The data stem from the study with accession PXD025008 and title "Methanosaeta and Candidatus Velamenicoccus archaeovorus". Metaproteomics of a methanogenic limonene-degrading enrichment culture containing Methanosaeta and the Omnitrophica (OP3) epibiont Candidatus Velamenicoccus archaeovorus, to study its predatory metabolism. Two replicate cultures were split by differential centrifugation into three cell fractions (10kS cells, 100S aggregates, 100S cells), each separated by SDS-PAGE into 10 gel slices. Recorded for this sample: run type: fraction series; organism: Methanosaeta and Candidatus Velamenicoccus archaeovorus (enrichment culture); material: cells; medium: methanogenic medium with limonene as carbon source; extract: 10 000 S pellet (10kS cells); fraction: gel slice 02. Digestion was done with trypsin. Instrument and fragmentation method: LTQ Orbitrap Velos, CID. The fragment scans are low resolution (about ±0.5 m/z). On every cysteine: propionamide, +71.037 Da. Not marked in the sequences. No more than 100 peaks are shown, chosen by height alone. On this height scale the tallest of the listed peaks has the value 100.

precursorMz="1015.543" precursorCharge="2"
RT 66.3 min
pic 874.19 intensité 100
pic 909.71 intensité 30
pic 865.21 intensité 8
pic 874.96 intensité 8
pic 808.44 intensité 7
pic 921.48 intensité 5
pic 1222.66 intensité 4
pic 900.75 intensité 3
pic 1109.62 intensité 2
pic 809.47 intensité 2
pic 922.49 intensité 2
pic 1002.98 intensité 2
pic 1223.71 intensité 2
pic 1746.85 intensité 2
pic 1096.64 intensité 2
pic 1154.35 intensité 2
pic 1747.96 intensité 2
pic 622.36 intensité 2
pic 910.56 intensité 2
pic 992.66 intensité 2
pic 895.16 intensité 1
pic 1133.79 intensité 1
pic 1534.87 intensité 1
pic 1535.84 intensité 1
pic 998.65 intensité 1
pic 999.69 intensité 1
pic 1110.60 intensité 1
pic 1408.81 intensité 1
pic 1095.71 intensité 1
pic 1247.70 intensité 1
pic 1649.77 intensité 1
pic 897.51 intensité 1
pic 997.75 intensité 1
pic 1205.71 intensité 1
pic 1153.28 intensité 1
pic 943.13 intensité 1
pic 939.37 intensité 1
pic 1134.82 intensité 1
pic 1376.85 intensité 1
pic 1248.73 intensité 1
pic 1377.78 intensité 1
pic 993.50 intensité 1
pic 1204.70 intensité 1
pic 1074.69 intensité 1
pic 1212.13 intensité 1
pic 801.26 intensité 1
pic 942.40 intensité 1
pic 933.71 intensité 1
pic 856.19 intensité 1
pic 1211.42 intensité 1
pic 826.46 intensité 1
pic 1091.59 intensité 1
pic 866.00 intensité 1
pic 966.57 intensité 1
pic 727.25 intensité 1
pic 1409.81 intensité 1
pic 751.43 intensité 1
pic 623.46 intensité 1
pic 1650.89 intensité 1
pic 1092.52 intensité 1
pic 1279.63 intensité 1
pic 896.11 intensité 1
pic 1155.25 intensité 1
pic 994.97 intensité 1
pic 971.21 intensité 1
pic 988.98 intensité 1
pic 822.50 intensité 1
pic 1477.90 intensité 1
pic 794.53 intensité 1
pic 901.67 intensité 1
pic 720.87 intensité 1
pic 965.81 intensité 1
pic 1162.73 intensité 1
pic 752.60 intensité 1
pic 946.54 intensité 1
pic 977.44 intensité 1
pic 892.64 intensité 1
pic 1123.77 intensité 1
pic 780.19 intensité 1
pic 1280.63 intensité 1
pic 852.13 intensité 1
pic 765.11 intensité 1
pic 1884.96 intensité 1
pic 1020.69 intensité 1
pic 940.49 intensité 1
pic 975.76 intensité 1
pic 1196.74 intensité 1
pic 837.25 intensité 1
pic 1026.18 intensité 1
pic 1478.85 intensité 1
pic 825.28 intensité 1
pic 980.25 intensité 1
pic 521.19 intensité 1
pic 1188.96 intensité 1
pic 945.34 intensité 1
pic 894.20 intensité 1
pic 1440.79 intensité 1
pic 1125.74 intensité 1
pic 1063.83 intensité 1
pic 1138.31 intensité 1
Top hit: VLAPN[+0.9840]GTENLVIGETFNIK, 0.65; or VLAPNGTEN[+0.9840]LVIGETFNIK, 0.15
Precursor neutral mass: 2029.071 Da
Explained peaks (top candidate):
ion	m/z
y7	808.44
y7 isotope	809.47
y16-H2O++	865.21
y16++	874.19
y17-H2O++	900.75
y17++	909.71
y8	921.48
y8 isotope	922.49
b11	1109.62
b11 isotope	1110.60
b12	1222.66
b12 isotope	1223.71